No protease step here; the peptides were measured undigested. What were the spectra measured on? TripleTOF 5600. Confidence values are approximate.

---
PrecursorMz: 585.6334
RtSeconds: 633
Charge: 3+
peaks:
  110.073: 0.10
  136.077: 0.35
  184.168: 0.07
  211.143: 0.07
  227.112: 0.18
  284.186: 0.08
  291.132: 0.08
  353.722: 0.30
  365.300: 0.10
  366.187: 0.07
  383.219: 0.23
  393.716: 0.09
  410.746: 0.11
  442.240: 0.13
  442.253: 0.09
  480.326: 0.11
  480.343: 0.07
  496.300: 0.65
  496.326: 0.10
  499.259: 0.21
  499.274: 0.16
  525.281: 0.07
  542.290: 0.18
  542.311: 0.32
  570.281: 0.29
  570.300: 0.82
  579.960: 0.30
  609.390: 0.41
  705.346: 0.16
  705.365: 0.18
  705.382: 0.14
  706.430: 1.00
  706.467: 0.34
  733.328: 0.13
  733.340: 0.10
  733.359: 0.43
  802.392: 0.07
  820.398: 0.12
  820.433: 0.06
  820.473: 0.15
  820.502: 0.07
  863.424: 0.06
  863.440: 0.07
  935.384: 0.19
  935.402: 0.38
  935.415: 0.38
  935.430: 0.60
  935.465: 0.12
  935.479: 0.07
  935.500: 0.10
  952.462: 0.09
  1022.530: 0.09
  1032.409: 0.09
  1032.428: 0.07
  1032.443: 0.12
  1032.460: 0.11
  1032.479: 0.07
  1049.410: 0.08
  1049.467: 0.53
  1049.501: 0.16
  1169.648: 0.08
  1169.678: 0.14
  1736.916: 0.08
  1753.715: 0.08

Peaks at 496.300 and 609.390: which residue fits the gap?
The interval measures 113.090 and matches leucine or isoleucine (L/I), residue mass 113.084.

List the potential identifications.
RGVEGAYSDNPIIRHA
Confidence in the match: 99%

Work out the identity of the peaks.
{"110.073": "imm. H", "136.077": "imm. Y", "211.143": "int PI", "227.112": "y2", "353.722": "y6^2", "366.187": "y3-17", "383.219": "y3", "410.746": "y7^2", "442.240": "b4", "480.326": "int PIIR", "496.300": "y4", "499.259": "b5", "570.300": "b6", "579.960": "precursor-17^3", "609.390": "y5", "705.365": "a7", "706.430": "y6", "733.359": "b7", "802.392": "b8-18", "820.398": "b8", "820.473": "y7", "935.415": "b9", "935.500": "y8", "1022.530": "y9", "1032.443": "b10-17", "1049.467": "b10"}

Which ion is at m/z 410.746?
Peak at m/z 410.746, assigned y7^2: the last 7 residues (NPIIRHA), charge 2+.

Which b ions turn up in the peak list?
b4, b5, b6, b7, b8, b9 and b10.

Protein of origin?
N-acetylglucosamine-1-phosphotransferase subunits alpha/beta (GNPTAB, Q3T906), residues 574 to 589.